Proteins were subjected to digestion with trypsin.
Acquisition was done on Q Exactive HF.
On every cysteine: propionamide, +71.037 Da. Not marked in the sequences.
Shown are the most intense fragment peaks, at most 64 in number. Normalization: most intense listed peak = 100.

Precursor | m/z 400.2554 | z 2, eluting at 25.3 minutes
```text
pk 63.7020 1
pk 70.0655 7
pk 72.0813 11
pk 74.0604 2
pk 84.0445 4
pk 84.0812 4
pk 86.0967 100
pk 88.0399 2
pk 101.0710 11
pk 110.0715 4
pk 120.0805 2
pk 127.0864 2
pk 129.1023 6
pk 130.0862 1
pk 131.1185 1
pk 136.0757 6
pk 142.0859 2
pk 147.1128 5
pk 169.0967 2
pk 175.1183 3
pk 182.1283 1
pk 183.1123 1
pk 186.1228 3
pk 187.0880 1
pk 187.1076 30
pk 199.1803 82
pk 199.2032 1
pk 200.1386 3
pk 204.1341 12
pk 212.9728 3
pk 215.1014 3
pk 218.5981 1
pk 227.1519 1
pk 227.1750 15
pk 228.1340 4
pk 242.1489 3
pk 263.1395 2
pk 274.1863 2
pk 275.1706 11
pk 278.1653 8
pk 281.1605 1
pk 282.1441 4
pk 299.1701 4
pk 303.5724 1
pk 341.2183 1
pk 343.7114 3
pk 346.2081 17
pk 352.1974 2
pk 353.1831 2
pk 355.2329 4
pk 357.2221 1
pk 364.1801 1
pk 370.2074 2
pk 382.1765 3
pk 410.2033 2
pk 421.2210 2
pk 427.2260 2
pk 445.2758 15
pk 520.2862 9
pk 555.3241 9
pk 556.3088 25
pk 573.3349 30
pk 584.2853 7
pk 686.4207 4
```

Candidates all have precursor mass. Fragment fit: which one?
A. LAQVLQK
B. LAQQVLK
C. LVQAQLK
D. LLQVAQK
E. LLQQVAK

Candidate D.

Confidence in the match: 99%
Marked peaks: 147.1128 y1, 275.1706 y2, 346.2081 y3, 445.2758 y4, 573.3349 y5, 686.4207 y6, 343.7114 y6++, 227.1750 b2, 355.2329 b3, 129.1023 y1-H2O, 130.0862 y1-NH3, 556.3088 y5-NH3, 199.1803 a2, 200.1386 int(QV-CO), 228.1340 int(QV), 242.1489 int(LQ), 299.1701 int(QVA), 341.2183 int(LQV), 427.2260 int(QVAQ), 72.0813 imm V, 84.0445 imm Q-NH3, 84.0812 imm K-NH3, 86.0967 imm L/I, 101.0710 imm Q